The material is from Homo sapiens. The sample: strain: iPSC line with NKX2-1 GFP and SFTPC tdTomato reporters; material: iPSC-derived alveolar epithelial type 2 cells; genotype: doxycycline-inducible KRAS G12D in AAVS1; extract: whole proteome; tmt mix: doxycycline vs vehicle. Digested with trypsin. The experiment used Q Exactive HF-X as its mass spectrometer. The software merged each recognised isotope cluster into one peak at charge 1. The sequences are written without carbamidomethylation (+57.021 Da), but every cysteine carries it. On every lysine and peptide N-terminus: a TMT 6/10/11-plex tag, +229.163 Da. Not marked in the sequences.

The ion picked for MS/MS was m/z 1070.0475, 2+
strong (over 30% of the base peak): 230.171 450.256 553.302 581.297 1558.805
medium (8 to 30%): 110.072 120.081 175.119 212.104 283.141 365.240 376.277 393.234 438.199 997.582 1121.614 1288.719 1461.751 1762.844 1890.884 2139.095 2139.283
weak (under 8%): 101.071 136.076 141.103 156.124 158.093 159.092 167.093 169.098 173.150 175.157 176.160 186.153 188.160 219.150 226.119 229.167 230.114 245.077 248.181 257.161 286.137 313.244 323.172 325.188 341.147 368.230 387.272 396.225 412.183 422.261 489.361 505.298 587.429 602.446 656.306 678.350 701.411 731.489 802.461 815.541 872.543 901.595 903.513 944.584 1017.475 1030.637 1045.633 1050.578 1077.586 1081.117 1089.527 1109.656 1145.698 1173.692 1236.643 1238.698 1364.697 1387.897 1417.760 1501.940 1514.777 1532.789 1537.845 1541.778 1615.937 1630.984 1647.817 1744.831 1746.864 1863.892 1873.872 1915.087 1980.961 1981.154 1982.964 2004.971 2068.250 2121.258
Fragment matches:
175.119  y1 +R
387.272  y3 +LV
701.411  y5 +QW
802.461  y6 +T
903.513  y7 +T
1050.578  y8 +F
1121.614  y9 +A
1236.643  y10 +D
1364.697  y11 +Q
1461.751  y12 +P
1558.805  y13 +P
1746.864  y15 +GM
393.234  b1 +Y
450.256  b2 +G
581.297  b3 +M
678.350  b4 +P
1089.527  b8
158.093  y1-NH3
257.161  y2-NH3
1541.778  y13-NH3
365.240  a1
422.261  a2
553.302  a3
2139.095  p
323.172  int. PPQ
341.147  int. PQD
412.183  int. PQDA
438.199  int. PPQD
656.306  int. PPQDAF
101.071  Imm-Q
120.081  Imm-F
136.076  Imm-Y
159.092  Imm-W
230.171  whole tag
Proposed peptide: YGMPPQDAFTTQWLVR (confidence 99%)
Chemical formula: C96[13C]4H148N23[15N]O26S
Theoretical neutral mass: 2138.0822 Da
Precursor mass error: -0.8 ppm
Cleavages seen: 13 of 15
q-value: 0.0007
Protein match: Chromodomain-helicase-DNA-binding protein 4 (CHD4, Q14839)
Measured neutral mass: 2138.080 Da
Stretches of unproven order: Q12-W13, L14-V15